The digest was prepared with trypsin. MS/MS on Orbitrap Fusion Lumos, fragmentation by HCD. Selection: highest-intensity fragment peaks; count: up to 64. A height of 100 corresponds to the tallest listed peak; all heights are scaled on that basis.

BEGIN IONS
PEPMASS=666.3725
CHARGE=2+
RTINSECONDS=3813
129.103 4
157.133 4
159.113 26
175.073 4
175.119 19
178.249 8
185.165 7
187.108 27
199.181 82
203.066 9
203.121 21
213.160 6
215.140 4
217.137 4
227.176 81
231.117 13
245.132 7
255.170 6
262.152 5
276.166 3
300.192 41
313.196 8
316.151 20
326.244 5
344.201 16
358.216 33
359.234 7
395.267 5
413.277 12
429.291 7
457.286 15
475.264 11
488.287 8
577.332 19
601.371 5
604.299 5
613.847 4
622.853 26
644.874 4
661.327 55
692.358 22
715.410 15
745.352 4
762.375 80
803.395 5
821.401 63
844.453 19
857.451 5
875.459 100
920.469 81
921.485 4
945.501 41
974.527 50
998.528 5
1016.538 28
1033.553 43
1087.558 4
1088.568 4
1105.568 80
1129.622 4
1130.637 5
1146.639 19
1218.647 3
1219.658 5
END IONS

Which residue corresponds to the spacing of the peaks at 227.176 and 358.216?
They sit 131.040 apart, and that matches methionine (M) (residue mass 131.040).

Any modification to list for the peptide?
No, none to report.

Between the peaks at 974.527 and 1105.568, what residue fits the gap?
It works out to 131.041, which fits methionine (M) (residue mass 131.040).

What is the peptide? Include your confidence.
1. IIMVLTGENVSR, probability 0.99

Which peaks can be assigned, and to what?
175.119	y1 +R
262.152	y2 +S
475.264	y4 +NV
661.327	y6 +GE
762.375	y7 +T
875.459	y8 +L
974.527	y9 +V
1105.568	y10 +M
1218.647	y11 +I
227.176	b2 +II
358.216	b3 +M
457.286	b4 +V
745.352	y7-NH3
857.451	y8-H2O
1087.558	y10-H2O
199.181	a2
429.291	a4
185.165	internal-VL-CO
203.121	internal-MV-CO
213.160	internal-VL
215.140	internal-LT
217.137	internal-IM-CO
231.117	internal-MV
245.132	internal-IM
344.201	internal-IMV
1088.568	y10-H2O M+1
1219.658	y11 M+1
Likely interfering peptide: SVLLVEDSTLTR/2 at m/z 666.87, with b2 187.108, y2 276.166, b3 300.192, b4 413.277, y5 577.332, y6 692.358, y7 821.401, y8 920.469, y9 1033.553, y10 1146.639